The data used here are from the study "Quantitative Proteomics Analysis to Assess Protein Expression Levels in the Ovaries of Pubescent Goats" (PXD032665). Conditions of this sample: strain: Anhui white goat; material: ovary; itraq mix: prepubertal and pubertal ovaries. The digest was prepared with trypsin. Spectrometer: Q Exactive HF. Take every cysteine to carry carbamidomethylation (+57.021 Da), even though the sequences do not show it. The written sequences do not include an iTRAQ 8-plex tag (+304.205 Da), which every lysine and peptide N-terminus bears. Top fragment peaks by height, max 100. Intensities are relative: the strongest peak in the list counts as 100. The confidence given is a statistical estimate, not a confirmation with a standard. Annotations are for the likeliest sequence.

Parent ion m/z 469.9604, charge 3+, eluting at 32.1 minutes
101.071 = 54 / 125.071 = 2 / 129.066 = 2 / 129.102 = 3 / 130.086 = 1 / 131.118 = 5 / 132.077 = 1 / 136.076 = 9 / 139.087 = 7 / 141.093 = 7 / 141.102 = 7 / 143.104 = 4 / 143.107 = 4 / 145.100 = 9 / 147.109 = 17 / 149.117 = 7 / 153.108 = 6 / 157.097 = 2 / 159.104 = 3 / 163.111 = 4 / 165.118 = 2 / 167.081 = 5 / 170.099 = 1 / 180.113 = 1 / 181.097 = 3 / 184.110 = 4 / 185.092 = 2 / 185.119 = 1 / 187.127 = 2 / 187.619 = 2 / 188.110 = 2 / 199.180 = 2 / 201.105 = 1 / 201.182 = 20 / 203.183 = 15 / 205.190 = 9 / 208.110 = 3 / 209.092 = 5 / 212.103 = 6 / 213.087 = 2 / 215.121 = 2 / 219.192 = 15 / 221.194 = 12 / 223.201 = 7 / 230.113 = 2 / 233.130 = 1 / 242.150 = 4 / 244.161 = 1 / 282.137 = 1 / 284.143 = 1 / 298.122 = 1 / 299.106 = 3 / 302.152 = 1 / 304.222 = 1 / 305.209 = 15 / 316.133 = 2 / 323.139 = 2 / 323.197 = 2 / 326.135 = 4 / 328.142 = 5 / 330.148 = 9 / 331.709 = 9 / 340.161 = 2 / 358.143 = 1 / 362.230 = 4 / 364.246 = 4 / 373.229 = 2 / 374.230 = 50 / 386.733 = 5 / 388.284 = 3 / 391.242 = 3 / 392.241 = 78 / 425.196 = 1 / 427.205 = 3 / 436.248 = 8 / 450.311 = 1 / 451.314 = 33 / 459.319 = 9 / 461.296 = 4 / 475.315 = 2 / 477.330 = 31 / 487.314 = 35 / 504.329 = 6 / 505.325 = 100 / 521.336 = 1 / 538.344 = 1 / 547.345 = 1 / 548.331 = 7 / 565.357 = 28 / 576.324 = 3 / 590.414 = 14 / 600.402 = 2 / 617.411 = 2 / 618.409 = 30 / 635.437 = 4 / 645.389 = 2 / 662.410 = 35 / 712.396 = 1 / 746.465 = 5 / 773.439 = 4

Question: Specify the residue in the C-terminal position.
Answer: That is lysine (K).

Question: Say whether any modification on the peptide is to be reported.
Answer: No modifications to list.

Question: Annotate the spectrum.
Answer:
y1+ +K	451.314
y2+ +N	565.357
y3+ +P	662.410
y3++	331.709
b1+ +S	392.241
b2+ +L	505.325
b3+ +L	618.409
b4+ +Q	746.465
y2-H2O+	547.345
y2-NH3+	548.331
y3-NH3+	645.389
y3-NH3++	323.197
y4-NH3+	773.439
b2-H2O+	487.314
b3-H2O+	600.402
a1+	364.246
a2+	477.330
a3+	590.414
internal-PN	212.103
internal-LQ	242.150
internal-QPN	340.161
Q immonium	101.071
intact tag	305.209

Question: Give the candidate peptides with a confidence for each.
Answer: SLLQPNK
Confidence: 98%

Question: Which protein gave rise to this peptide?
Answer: MACPF domain-containing protein (A0A8C2P249), residues 65 to 71; number of other genes with the same peptide: 3.

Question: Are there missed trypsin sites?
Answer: No missed cleavages.

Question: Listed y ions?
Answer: y1, y2 and y3.